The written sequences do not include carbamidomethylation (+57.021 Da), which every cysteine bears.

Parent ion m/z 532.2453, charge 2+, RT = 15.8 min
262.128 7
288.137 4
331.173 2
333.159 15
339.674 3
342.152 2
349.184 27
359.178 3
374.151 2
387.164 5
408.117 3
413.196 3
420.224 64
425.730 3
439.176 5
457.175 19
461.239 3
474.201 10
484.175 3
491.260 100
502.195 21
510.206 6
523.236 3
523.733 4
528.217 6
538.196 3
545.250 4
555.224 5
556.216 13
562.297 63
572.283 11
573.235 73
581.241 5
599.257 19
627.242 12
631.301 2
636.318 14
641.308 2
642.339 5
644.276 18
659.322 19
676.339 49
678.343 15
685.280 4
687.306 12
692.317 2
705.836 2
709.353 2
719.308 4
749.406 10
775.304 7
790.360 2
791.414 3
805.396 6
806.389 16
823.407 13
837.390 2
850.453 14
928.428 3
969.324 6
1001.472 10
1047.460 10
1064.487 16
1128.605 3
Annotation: 331.173 = y3-H2O, 333.159 = int(FNA), 349.184 = y3, 420.224 = y4, 474.201 = a4, 491.260 = y5, 502.195 = b4, 523.236 = p-H2O²⁺, 523.733 = p-NH3²⁺, 555.224 = b5-H2O, 562.297 = y6, 573.235 = b5, 627.242 = b6-NH3, 644.276 = b6, 659.322 = y7-NH3, 676.339 = y7, 805.396 = y8-H2O, 806.389 = y8-NH3, 823.407 = y8
Possible sequences: {"[Gln->pyro-Glu]-QEFNAAASSR": "firm"}
Chemical formula: C44H66N14O17
Monoisotopic mass: 1062.4730 Da
Explained intensity: 65%
Bond coverage: 6 of 9

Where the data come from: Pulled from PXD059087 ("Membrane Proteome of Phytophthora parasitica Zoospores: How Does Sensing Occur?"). Source species: Phytophthora nicotianae. Flagella and cell bodies separated, membrane proteins enriched (Mem-PER kit), SDS-PAGE gel bands trypsin-digested, C18 desalted; nanoElute C18 Aurora column, timsTOF Pro, positive DDA-PASEF, PEAKS label-free quantification. The sample: material: zoospore flagella membrane fraction; time: zoospore stage; medium: V8 liquid medium, then 2% water agar for 7 days, zoospores released in water; extract: membrane-enriched (Mem-PER), SDS-PAGE gel band in-gel tryptic digest. Digestion of the proteins employed trypsin. Tandem mass spectra were obtained on timsTOF Pro.